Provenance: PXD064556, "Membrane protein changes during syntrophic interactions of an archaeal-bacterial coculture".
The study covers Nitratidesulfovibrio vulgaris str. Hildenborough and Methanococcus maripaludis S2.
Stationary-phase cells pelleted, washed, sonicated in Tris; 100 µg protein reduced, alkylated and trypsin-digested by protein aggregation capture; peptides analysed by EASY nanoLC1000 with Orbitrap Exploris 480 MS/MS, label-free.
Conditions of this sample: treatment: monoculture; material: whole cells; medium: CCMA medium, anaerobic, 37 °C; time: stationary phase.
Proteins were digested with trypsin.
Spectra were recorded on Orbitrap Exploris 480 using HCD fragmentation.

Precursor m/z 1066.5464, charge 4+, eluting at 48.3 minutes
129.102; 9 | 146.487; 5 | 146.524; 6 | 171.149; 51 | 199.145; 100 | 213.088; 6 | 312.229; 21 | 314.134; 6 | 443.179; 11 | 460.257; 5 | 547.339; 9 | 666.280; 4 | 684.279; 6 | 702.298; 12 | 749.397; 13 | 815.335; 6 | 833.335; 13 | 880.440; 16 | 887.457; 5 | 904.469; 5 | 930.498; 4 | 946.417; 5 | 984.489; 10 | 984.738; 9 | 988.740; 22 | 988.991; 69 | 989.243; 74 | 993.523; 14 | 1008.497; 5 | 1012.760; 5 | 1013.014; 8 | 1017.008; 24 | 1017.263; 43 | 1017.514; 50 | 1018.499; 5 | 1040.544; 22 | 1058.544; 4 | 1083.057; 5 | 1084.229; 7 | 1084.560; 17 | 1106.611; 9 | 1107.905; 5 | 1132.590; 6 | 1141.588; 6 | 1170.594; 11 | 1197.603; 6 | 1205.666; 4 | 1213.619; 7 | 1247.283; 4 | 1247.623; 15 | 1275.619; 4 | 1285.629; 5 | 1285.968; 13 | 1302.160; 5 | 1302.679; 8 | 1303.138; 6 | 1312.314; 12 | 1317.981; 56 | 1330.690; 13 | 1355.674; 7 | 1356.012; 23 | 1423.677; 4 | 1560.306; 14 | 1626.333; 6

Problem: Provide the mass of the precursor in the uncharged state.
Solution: Multiplying (m/z − 1.00728) by 4 gives a neutral mass of 4262.156 Da.

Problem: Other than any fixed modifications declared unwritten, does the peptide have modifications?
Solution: No, nothing to report.

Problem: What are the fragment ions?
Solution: {"y4": 547.339, "y6 +SD": 749.397, "y7 +M": 880.440, "y8 +L": 993.523, "y9 +L": 1106.611, "y10 +V": 1205.666, "y15^2+": 904.469, "y18^2+ +EVE": 1083.057, "y19^2+ +V": 1132.590, "y22^2+ +PLE": 1302.160, "y23^2+ +G": 1330.690, "y23^3+": 887.457, "y27^2+": 1560.306, "y27^3+": 1040.544, "y28^3+ +M": 1084.229, "y29^3+ +A": 1107.905, "y30^3+ +T": 1141.588, "y31^3+ +S": 1170.594, "y32^3+ +E": 1213.619, "y33^3+ +T": 1247.283, "y34^3+ +D": 1285.629, "y35^3+ +P": 1317.981, "y35^4+": 988.740, "y36^3+ +L": 1355.674, "y36^4+": 1017.008, "b2 +VV": 199.145, "b3 +L": 312.229, "y1-H2O": 129.102, "a2": 171.149, "internal PD": 213.088, "internal PDT": 314.134, "internal PDTE": 443.179, "internal PSFK": 460.257, "y35^4+ M+1": 988.991, "y35^4+ M+2": 989.243, "y36^4+ M+1": 1017.263, "y36^4+ M+2": 1017.514, "y28^3+ M+1": 1084.560, "y33^3+ M+1": 1247.623, "y34^3+ M+1": 1285.968, "y36^3+ M+1": 1356.012}

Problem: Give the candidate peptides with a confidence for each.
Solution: {"VVLPDTESTAMPSFKGPLEVEVEKTDEEVLLMSDLMRK": "99%"}